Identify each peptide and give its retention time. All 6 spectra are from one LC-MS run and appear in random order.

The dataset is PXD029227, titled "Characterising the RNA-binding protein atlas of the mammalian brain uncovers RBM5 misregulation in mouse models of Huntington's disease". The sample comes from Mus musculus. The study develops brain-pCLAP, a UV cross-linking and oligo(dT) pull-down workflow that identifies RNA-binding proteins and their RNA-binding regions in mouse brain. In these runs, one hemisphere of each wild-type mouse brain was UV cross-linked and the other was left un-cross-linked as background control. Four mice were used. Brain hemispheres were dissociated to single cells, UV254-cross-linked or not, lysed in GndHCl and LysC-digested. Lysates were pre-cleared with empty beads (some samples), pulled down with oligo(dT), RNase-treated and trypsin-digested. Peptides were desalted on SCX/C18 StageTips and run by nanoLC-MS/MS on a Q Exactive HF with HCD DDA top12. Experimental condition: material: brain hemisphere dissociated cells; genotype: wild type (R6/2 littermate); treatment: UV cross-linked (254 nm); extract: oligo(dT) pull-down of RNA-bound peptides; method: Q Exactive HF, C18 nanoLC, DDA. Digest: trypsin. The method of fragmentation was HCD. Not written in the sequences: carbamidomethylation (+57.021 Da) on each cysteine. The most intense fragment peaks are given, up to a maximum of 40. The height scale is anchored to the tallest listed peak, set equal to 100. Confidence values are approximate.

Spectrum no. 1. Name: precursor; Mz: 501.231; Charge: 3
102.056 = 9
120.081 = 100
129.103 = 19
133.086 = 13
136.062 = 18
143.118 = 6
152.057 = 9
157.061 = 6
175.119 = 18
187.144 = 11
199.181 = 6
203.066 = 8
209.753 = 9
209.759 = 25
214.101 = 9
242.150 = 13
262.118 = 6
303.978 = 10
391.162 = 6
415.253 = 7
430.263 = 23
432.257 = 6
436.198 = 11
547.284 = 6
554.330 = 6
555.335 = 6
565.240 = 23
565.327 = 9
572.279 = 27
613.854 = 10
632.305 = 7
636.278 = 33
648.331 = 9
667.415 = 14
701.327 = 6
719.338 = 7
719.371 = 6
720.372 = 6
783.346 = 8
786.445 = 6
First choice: IQFNESFAEM[Oxidation]NR, 99%
Fragment annotation: 175.119 = y1; 436.198 = y3; 565.240 = y4; 636.278 = y5; 783.346 = y6; 242.150 = b2; 632.305 = b5; 719.338 = b6; 572.279 = y5-CH4SO; 701.327 = b6-H2O; 262.118 = int. FN; 391.162 = int. FNE; 102.056 = immonium E; 120.081 = immonium F
Looks chimeric with: SGKAPILIATDVASR, 3+, precursor 500.29. Ions: 432.257 = y4; 547.284 = y5; 554.330 = b6; 648.331 = y6; 667.415 = b7; 719.371 = y7
tR = 47.8 min

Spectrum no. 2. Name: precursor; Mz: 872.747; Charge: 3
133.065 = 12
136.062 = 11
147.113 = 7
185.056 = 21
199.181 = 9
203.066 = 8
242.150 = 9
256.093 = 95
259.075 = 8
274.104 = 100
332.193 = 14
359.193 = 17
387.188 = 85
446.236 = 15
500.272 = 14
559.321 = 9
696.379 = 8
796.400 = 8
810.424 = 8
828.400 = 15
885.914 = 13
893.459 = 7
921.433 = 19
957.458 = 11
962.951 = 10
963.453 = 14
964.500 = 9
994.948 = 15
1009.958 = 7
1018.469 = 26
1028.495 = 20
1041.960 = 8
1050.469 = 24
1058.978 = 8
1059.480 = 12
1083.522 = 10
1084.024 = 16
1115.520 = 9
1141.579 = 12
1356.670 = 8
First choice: DSALIQM[Oxidation]ADGNQSQLAM[Oxidation]NHLNGQK, 99%
Fragment annotation: 147.113 = y1; 332.193 = y3; 446.236 = y4; 559.321 = y5; 696.379 = y6; 810.424 = y7; 957.458 = y8; 1028.495 = y9; 1141.579 = y10; 1356.670 = y12; 828.400 = y15^2; 885.914 = y16^2; 921.433 = y17^2; 994.948 = y18^2; 1058.978 = y19^2; 1115.520 = y20^2; 203.066 = b2; 274.104 = b3; 387.188 = b4; 500.272 = b5; 893.459 = y8-CH4SO; 964.500 = y9-CH4SO; 796.400 = y15-CH4SO^2; 962.951 = y18-CH4SO^2; 1050.469 = y19-NH3^2; 1083.522 = y20-CH4SO^2; 185.056 = b2-H2O; 256.093 = b3-H2O; 359.193 = a4; 242.150 = int. IQ; 963.453 = y18-CH4SO^2 iso1; 1059.480 = y19^2 iso1; 1084.024 = y20-CH4SO^2 iso1
tR = 44.2 min

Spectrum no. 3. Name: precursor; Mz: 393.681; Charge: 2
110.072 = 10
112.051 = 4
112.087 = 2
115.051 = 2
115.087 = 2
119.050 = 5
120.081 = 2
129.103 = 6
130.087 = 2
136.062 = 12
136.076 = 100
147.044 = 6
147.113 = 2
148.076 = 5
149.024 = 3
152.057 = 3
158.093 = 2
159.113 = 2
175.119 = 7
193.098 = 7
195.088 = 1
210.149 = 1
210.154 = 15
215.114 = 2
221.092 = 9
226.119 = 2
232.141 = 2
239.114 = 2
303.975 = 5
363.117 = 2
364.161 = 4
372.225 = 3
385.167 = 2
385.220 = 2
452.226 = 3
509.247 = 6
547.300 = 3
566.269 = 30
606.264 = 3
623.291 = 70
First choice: YGGGGYGR, 99%
Fragment annotation: 175.119 = y1; 232.141 = y2; 452.226 = y4; 509.247 = y5; 566.269 = y6; 623.291 = y7; 221.092 = b2; 158.093 = y1-NH3; 215.114 = y2-NH3; 606.264 = y7-NH3; 193.098 = a2; 385.167 = p-NH3^2; 115.051 = int. GG; 112.087 = immonium R-NH3; 136.076 = immonium Y
tR = 14.2 min

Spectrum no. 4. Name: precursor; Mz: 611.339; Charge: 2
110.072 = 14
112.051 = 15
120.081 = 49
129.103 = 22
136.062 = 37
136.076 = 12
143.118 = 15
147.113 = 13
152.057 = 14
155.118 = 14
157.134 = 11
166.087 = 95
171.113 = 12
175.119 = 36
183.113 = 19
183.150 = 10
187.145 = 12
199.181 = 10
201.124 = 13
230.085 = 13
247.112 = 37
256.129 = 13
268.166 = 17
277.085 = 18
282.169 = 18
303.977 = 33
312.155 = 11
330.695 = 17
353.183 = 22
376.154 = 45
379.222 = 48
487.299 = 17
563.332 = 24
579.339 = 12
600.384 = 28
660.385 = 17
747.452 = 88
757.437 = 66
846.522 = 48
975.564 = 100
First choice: VM[Oxidation]EVFLAQLR, 99%
Fragment annotation: 175.119 = y1; 487.299 = y4; 600.384 = y5; 747.452 = y6; 846.522 = y7; 975.564 = y8; 247.112 = b2; 376.154 = b3; 183.113 = b2-CH4SO; 312.155 = b3-CH4SO; 579.339 = p-CH4SO^2; 277.085 = int. M[Oxidation]E; 120.081 = immonium F
tR = 60.6 min

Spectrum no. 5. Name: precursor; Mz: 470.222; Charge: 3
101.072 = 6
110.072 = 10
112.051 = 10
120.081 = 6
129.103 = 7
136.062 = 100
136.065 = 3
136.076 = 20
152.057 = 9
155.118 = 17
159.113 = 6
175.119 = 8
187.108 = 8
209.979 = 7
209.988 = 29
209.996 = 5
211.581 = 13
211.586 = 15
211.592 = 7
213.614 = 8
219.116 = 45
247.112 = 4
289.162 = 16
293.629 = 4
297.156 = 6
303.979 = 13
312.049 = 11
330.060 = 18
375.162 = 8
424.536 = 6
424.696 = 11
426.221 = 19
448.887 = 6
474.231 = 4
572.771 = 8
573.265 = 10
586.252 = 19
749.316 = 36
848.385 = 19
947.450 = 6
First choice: M[Oxidation]VQSVVYCHGGR, 99%
Fragment annotation: 175.119 = y1; 289.162 = y3; 426.221 = y4; 213.614 = y4^2; 586.252 = y5; 293.629 = y5^2; 749.316 = y6; 375.162 = y6^2; 848.385 = y7; 424.696 = y7^2; 947.450 = y8; 474.231 = y8^2; 247.112 = b2; 572.771 = y10-H2O^2; 573.265 = y10-NH3^2; 219.116 = a2; 448.887 = p-CH4SO^3; 159.113 = int. SV-CO; 187.108 = int. SV; 101.072 = immonium Q; 110.072 = immonium H; 136.076 = immonium Y
tR = 22.2 min

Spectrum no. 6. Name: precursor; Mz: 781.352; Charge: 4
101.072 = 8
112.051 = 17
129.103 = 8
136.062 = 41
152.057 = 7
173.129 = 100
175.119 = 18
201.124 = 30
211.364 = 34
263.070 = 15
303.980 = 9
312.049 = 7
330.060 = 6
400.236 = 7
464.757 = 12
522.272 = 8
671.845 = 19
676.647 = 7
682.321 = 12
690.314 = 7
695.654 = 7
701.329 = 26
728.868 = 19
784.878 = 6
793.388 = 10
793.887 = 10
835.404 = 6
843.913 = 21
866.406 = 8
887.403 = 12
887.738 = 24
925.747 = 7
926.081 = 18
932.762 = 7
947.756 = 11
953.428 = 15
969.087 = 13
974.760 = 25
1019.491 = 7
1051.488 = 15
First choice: TVM[Oxidation]DGGLESDGPNM[Oxidation]TENGLEDESRPQRR, 99%
Fragment annotation: 175.119 = y1; 400.236 = y6^2; 464.757 = y7^2; 522.272 = y8^2; 671.845 = y11^2; 728.868 = y12^2; 793.388 = y13^2; 843.913 = y14^2; 682.321 = y17^3; 1051.488 = y18^2; 701.329 = y18^3; 887.403 = y24^3; 925.747 = y25^3; 974.760 = y26^3; 201.124 = b2; 690.314 = b7; 784.878 = y13-NH3^2; 835.404 = y14-NH3^2; 1019.491 = y18-CH4SO^2; 173.129 = a2; 263.070 = int. M[Oxidation]D; 101.072 = immonium Q; 793.887 = y13^2 iso1; 887.738 = y24^3 iso1; 926.081 = y25^3 iso1
tR = 36.5 min